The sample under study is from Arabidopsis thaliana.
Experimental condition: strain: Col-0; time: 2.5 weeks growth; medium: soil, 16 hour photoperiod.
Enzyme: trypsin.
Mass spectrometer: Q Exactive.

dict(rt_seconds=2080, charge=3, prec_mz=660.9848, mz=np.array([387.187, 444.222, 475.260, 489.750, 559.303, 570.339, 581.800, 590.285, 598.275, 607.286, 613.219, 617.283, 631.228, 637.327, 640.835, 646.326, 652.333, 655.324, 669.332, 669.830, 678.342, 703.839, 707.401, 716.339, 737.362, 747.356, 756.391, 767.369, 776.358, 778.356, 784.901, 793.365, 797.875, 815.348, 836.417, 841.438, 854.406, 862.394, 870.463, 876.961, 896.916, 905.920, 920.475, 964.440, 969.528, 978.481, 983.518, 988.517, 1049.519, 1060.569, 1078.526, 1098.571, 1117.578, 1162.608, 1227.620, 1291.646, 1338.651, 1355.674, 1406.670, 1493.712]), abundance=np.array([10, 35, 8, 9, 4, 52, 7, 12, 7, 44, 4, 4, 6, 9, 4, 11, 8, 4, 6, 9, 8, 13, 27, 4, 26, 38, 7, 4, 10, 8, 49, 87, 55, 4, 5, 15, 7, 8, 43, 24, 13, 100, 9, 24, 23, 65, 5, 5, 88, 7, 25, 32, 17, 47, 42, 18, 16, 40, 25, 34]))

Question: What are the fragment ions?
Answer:
444.222  y4
607.286  y5
793.365  y6
978.481  y7
489.750  y7++
1049.519  y8
1162.608  y9
581.800  y9++
1291.646  y10
646.326  y10++
1406.670  y11
703.839  y11++
1493.712  y12
747.356  y12++
862.394  y14++
905.920  y15++
387.187  b4
797.875  b14++
637.327  y10-H2O++
896.916  y15-H2O++

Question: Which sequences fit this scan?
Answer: AVSETSDELAK[Carbamidomethyl]WYGPDR (0.90)